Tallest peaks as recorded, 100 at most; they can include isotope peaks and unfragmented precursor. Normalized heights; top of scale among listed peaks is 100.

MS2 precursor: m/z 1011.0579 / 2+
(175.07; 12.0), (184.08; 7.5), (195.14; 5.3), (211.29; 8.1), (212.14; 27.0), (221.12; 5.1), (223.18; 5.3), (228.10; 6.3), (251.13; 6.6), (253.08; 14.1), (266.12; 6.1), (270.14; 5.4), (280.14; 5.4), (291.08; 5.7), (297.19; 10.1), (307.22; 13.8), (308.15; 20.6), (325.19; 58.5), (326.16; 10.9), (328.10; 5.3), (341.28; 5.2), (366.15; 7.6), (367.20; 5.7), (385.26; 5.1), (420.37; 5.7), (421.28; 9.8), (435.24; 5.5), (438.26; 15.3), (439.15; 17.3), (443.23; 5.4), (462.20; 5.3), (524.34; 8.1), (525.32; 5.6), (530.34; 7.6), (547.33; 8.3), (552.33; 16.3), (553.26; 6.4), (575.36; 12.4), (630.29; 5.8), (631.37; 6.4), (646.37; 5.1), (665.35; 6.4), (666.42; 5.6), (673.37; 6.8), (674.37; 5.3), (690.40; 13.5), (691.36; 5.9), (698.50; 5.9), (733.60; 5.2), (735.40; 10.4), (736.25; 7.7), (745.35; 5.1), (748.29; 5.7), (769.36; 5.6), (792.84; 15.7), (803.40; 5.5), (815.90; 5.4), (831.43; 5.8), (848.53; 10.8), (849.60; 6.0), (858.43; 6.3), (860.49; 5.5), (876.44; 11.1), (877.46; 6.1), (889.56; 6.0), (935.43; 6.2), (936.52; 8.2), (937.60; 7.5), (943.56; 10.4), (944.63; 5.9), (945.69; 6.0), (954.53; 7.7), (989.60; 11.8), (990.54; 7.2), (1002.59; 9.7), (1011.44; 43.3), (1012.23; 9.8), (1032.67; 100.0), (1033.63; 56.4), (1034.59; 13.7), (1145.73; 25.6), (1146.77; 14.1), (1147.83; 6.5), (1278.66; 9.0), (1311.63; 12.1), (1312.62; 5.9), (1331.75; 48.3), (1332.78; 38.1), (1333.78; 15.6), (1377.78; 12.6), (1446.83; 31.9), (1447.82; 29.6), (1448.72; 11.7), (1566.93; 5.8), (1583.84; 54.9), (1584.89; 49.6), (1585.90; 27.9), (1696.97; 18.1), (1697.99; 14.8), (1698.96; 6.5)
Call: NPLIHDWLPSIGYQVLR (0.99)
Monoisotopic mass: 2020.0894 Da | Error: +5.8 ppm | Matched intensity: 60% | Backbone bonds with an ion: 10 of 16 | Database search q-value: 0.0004 | Protein: 3-hydroxyacyl-CoA dehydrogenase C-terminal domain-containing protein (Tb10.70.3190, Q38BJ2) | Protein positions: 1020-1036 | Residues the ladder does not order: N1-P2, P9-S10, G12-L16
Marked peaks: y1 at 175.07, a2 at 184.08, b2-NH3 at 195.14, b2 at 212.14, y2-H2O at 270.14, a3 at 297.19, b3-H2O at 307.22, b3-NH3 at 308.15, b3 at 325.19, b4-H2O at 420.37, b4-NH3 at 421.28, b4 at 438.26, a5 at 547.33, b5 at 575.36, b6-NH3 at 673.37, b6 at 690.40, b6 M+1 at 691.36, y6 at 735.40, y7-NH3 at 831.43, y7 at 848.53, y7 M+1 at 849.60, b7-H2O at 858.43, b7 at 876.44, b7 M+1 at 877.46, b8 at 989.60, b8 M+1 at 990.54, y9 at 1032.67, y9 M+1 at 1033.63, y10 at 1145.73, y10 M+1 at 1146.77, y11 at 1331.75, y11 M+1 at 1332.78, y12 at 1446.83, y12 M+1 at 1447.82, y13-NH3 at 1566.93, y13 at 1583.84, y13 M+1 at 1584.89, y14 at 1696.97, y14 M+1 at 1697.99

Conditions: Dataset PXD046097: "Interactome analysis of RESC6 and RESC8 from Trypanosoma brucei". Sampled organism(s): Trypanosoma brucei. Sample conditions: strain: procyclic form 29-13; material: mitochondrial extract; extract: streptavidin pulldown of biotinylated proteins; genotype: RESC8-TurboID, RESC14 RNAi. The proteins were cleaved with trypsin. Peptides were fragmented with HCD and the spectra were recorded on Orbitrap Fusion Lumos. The fragment scans are low resolution (about ±0.5 m/z).